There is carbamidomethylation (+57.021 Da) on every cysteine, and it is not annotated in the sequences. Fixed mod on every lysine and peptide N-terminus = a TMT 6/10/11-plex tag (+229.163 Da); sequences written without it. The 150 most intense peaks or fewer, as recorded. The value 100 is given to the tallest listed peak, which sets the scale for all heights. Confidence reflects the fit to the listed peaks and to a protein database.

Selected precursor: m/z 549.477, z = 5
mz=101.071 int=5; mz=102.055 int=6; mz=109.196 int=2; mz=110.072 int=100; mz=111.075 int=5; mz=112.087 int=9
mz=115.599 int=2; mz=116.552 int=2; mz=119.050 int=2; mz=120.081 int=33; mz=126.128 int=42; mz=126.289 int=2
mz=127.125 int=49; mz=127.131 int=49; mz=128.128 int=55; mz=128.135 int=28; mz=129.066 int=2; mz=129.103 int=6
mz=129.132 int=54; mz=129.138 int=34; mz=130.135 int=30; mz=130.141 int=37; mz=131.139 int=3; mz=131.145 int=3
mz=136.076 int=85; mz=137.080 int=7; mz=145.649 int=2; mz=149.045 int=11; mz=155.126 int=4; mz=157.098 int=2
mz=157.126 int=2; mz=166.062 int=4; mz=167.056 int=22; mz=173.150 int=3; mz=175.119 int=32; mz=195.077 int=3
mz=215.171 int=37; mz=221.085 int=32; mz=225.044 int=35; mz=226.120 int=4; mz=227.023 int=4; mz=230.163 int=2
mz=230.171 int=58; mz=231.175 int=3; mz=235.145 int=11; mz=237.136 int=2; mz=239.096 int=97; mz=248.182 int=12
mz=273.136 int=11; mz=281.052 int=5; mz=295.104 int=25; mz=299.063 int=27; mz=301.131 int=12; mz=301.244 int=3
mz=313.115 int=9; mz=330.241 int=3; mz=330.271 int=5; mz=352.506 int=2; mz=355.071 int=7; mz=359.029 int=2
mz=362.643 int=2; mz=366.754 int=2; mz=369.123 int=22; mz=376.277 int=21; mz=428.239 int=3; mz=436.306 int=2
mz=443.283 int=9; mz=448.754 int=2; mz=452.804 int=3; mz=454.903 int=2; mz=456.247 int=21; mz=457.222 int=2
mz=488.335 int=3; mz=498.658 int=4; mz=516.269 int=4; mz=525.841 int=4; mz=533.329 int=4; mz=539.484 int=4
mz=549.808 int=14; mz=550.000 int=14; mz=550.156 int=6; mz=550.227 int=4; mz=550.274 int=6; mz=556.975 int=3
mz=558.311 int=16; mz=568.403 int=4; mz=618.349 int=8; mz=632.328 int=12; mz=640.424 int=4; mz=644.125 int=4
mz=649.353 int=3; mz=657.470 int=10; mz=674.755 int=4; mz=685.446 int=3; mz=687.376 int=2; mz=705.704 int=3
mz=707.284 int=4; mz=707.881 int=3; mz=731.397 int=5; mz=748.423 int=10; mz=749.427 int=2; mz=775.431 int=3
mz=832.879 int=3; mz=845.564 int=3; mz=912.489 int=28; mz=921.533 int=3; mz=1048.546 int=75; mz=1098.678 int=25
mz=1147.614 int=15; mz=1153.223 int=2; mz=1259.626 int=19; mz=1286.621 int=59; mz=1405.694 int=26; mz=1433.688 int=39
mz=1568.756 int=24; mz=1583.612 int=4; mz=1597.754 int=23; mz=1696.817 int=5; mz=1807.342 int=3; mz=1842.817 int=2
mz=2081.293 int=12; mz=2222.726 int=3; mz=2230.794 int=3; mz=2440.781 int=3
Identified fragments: 175.12: y1 +R | 649.35: y5 | 748.42: y6 +V | 456.25: y7^2 +Y | 1048.55: y8 +H | 1147.61: y9 +V | 443.28: b2 +VN | 558.31: b3 +D | 1286.62: b9 | 1433.69: b10 +F | 428.24: y3-17 | 632.33: y5-17 | 731.40: y6-17 | 301.24: a1 | 1405.69: a10 | 129.10: int. VG-28 | 157.10: int. VG | 237.14: int. VH | 273.14: int. HY-28 | 301.13: int. HY | 457.22: int. HYVG | 101.07: Imm-Q | 102.06: Imm-E | 110.07: Imm-H | 112.09: Imm-R-17 | 120.08: Imm-F | 136.08: Imm-Y | 230.17: whole tag | 126.13: tag reporter | 127.13: tag reporter | 127.13: tag reporter | 128.13: tag reporter | 128.14: tag reporter | 129.13: tag reporter | 129.14: tag reporter | 130.14: tag reporter | 130.14: tag reporter | 131.14: tag reporter | 131.15: tag reporter | 111.08: Imm-H M+1 | 137.08: Imm-Y M+1 | 231.18: whole tag M+1 | 749.43: y6 M+1
Sequences that fit: {"VNDQEGREEFYVHYVGFNRR": 0.99}
Mods: only the fixed ones | Chemical formula: C119[13C]4H180N35[15N]O36 | Cleavages seen: 10 of 19 | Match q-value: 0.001 | Source protein: Histone acetyltransferase KAT8 (KAT8, Q9H7Z6) | Taxon: Homo sapiens | Measured neutral mass: 2742.349 Da | Order not shown by the fragments: V1-N2, Q4-E9, G16-R19

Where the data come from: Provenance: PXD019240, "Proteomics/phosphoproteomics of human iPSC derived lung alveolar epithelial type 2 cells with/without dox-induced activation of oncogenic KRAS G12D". Taxonomy: Homo sapiens. Conditions of this sample: strain: iPSC line with NKX2-1 GFP and SFTPC tdTomato reporters; material: iPSC-derived alveolar epithelial type 2 cells; genotype: doxycycline-inducible KRAS G12D in AAVS1; extract: whole proteome; tmt mix: doxycycline vs vehicle. Enzymatic digestion was performed using trypsin. The mass spectrometer used for acquisition was Q Exactive HF-X. Processing: isotope clusters collapsed and converted to charge 1; other peaks left as measured.